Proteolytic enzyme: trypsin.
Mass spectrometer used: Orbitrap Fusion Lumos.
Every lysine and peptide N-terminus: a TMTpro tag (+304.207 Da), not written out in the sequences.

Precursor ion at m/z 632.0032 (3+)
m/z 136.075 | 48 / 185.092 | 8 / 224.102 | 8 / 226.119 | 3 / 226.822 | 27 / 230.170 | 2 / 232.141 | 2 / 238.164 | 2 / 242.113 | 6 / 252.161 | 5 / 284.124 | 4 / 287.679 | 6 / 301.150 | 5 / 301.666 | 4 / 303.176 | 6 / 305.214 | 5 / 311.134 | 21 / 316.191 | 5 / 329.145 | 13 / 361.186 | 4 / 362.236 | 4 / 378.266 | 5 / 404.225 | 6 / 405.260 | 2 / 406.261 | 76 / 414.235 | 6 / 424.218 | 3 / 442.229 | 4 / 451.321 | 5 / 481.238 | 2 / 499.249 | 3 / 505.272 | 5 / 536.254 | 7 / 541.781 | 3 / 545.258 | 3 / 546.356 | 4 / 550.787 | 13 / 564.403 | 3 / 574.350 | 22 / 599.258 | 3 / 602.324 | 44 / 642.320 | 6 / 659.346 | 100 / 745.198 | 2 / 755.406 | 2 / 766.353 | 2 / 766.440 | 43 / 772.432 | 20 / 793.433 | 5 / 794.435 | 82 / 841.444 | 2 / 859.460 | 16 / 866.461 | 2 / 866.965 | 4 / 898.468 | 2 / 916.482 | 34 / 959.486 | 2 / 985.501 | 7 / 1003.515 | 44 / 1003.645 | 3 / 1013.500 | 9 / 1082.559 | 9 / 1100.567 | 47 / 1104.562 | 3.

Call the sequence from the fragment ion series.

The precursor m/z of 632.0032 at charge 3+ translates to a neutral mass of 1892.988 Da.

The y ions, taken from the C-terminus, build up from water plus a proton (19.018):
y2 232.141: +213.123 = perhaps G + R, or N + V (order unknown)
y3 303.176: +71.035 = A
y4 404.225: +101.049 = T
y5 505.272: +101.047 = T
y6 602.324: +97.052 = P
y7 659.346: +57.022 = G
y8 772.432: +113.086 = L/I
y9 859.460: +87.028 = S
y10 916.482: +57.022 = G
y11 1003.515: +87.033 = S
y12 1100.567: +97.052 = P
From the last y ion to the whole peptide (MH+): 793.43 = an open gap

b series (read from the N-terminus; start 1.007, a proton):
b1 406.261: +405.254 = T with the terminal +304.21
b3 574.350: +168.089 = perhaps A + P (order unknown)
b5 794.435: +220.085 = perhaps G + Y (order unknown)

Together the steps give T<168.089><220.085>PSGSLGPTTA<213.123>, with each open stretch written as its mass. L stands for leucine or isoleucine, which have the same mass.

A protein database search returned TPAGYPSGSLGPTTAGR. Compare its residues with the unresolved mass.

The gap of 168.089 is PA, calculated 168.090.
The gap of 220.085 is GY, calculated 220.085.
The gap of 213.123 is GR, calculated 213.123.
Total: 1892.992 Da calculated, 1892.988 Da from the precursor.

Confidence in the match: 99%
Fragment ions: 232.141 is y2+, 303.176 is y3+, 404.225 is y4+, 505.272 is y5+, 602.324 is y6+, 301.666 is y6++, 659.346 is y7+, 772.432 is y8+, 859.460 is y9+, 916.482 is y10+, 1003.515 is y11+, 1100.567 is y12+, 550.787 is y12++, 406.261 is b1+, 574.350 is b3+, 794.435 is b5+, 642.320 is y7-NH3+, 755.406 is y8-NH3+, 841.444 is y9-H2O+, 898.468 is y10-H2O+, 985.501 is y11-H2O+, 1082.559 is y12-H2O+, 541.781 is y12-H2O++, 1104.562 is b9-H2O+, 378.266 is a1+, 546.356 is a3+, 766.440 is a5+, 185.092 is internal PS, 224.102 is internal PSG-H2O, 226.119 is internal PAG, 242.113 is internal PSG, 329.145 is internal PSGS, 442.229 is internal PSGSL, 499.249 is internal PSGSLG, 136.075 is Imm-Y, 305.214 is tag ion